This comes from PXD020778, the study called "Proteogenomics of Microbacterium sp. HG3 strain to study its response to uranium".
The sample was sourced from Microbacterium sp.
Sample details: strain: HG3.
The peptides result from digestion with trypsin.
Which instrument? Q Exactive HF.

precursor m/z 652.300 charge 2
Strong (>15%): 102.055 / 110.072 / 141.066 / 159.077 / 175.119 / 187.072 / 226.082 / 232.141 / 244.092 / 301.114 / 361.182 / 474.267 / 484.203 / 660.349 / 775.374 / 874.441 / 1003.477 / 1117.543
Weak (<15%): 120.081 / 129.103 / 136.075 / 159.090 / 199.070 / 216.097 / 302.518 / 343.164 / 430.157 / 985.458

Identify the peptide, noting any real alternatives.
GENEVDWIEGR [0.99]

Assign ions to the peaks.
mz,ion
775.374,y6+
874.441,y7+
660.349,y5+
187.072,b2+
232.141,y2+
244.092,internal EN
159.077,a2+
474.267,y4+
361.182,y3+
175.119,y1+
1003.477,y8+
226.082,internal EN-H2O
102.055,imm(E)
301.114,b3+
216.097,internal EN-CO
430.157,b4+
159.090,imm(W)